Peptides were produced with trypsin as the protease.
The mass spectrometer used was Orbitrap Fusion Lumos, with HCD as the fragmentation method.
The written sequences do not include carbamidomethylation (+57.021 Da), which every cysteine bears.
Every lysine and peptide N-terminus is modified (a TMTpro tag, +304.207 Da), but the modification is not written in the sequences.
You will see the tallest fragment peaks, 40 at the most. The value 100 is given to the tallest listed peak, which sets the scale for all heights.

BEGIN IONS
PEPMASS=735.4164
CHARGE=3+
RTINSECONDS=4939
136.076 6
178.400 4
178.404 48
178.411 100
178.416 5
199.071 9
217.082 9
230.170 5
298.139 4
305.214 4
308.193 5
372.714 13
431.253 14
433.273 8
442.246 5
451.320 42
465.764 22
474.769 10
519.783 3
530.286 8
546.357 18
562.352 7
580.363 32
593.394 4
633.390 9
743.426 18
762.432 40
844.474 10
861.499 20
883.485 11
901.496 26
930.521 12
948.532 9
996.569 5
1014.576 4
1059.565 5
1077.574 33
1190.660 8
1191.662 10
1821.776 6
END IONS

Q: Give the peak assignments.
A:
| m/z | ion |
|---|---|
| 451.320 | y1+ |
| 580.363 | y2+ |
| 743.426 | y3+ |
| 844.474 | y4+ |
| 901.496 | y5+ |
| 1014.576 | y6+ |
| 433.273 | b1+ |
| 546.357 | b2+ |
| 633.390 | b3+ |
| 762.432 | b4+ |
| 861.499 | b5+ |
| 948.532 | b6+ |
| 1077.574 | b7+ |
| 1190.660 | b8+ |
| 562.352 | y2-H2O+ |
| 883.485 | y5-H2O+ |
| 442.246 | y5-H2O++ |
| 996.569 | y6-H2O+ |
| 930.521 | b6-H2O+ |
| 1059.565 | b7-H2O+ |
| 199.071 | SE-H2O internal |
| 217.082 | SE internal |
| 136.076 | immonium Y |
| 305.214 | tag ion |
| 1191.662 | b8+ 13C |

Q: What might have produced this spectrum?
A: {"QISEVSELLGTYEK": "high, 99%"}

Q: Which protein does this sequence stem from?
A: GRIP and coiled-coil domain-containing protein 1 (GCC1, Q96CN9), residues 369 to 382.

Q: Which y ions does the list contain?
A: y1, y2, y3, y4, y5 and y6.